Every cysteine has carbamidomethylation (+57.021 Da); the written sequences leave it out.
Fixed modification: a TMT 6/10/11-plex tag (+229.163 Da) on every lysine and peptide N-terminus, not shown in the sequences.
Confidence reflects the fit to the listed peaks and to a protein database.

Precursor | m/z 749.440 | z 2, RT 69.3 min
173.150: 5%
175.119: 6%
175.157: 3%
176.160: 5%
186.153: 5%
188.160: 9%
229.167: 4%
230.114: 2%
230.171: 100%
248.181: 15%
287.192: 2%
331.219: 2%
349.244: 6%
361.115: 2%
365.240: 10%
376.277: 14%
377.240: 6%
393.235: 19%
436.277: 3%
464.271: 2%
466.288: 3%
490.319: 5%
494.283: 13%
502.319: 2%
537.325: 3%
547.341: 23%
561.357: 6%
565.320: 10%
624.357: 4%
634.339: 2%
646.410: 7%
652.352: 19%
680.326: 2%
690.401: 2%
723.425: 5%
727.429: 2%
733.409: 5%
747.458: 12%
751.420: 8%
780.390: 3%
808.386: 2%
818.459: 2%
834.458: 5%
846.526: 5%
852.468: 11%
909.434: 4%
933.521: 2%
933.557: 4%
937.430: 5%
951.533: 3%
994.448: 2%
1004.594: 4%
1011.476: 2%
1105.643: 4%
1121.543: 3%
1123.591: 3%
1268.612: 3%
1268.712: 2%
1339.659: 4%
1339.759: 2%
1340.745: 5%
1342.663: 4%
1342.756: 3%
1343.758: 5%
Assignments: 230.171 [cleaved tag], 365.240 [a1], 376.277 [y1], 393.235 [b1], 466.288 [a2], 490.319 [y2], 494.283 [b2], 537.325 [a3], 547.341 [y3], 565.320 [b3], 624.357 [a4], 634.339 [b4-H2O], 646.410 [y4], 652.352 [b4], 723.425 [a5], 733.409 [b5-H2O], 747.458 [y5], 751.420 [b5], 834.458 [b6-H2O], 846.526 [y6], 852.468 [b6], 933.521 [b7-H2O], 933.557 [y7], 951.533 [b7], 1004.594 [y8], 1105.643 [y9]
Potential peptides:
1. YTASVTVGNK [0.99]
Molecular formula: C61[13C]8H114N14[15N]2O20
Theoretical neutral mass: 1496.8604 Da
Explained intensity: 67%
Bonds covered: 9 of 9
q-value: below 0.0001

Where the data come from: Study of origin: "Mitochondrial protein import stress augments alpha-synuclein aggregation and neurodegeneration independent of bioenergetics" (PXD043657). Origin (species): Mus musculus. The sample: material: spinal cord, Triton X-100 insoluble fraction; extract: 0.5% Triton X-100 insoluble fraction. Cleaved with trypsin. Tandem mass spectra were obtained on Orbitrap Fusion Lumos.